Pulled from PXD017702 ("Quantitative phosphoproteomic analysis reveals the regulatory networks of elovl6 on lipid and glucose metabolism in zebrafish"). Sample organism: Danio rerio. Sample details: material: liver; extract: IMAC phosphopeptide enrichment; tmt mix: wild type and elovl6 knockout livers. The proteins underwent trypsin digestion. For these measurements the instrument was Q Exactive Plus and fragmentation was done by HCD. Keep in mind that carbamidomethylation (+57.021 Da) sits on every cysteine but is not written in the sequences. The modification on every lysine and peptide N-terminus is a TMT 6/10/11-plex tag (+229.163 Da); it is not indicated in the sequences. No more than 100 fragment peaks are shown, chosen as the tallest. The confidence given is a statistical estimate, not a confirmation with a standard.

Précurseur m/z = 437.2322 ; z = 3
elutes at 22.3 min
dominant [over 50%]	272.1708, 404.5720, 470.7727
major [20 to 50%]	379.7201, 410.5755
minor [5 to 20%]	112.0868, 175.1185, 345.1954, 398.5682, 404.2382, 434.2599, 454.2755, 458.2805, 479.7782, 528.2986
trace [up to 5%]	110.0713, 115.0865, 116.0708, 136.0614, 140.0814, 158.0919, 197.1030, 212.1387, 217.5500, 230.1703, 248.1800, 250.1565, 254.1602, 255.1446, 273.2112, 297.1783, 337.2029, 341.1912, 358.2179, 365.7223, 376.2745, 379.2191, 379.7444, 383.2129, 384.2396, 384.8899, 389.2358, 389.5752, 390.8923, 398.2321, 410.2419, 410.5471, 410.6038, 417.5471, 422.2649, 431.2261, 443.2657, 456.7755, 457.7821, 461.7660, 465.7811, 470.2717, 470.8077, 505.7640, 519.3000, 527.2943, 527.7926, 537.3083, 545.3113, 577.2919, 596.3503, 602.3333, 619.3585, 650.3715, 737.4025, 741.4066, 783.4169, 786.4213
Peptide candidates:
#1 DLSGRLS[+79.9663]PR 99%
PTMs: phosphorylation on S7; Calculated mass: 1308.6754 Da; Error: -0.5 ppm; Bond coverage: 7 of 8; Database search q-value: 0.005; Neutral mass: 1308.675 Da
What each peak is: 112.0868 immonium R-NH3; 158.0919 y1-NH3; 175.1185 y1; 230.1703 whole tag; 254.1602 y2-H2O; 255.1446 y2-NH3; 272.1708 y2; 341.1912 y3-H3PO4; 345.1954 b1; 379.7201 b5++; 404.5720 prec-H3PO4+++; 431.2261 prec-H2O+++; 434.2599 y8-H3PO4++; 454.2755 y4-H3PO4; 458.2805 b2; 470.7727 b7-H3PO4++; 519.3000 b8-H3PO4++; 545.3113 b3; 602.3333 b4; 741.4066 b5-NH3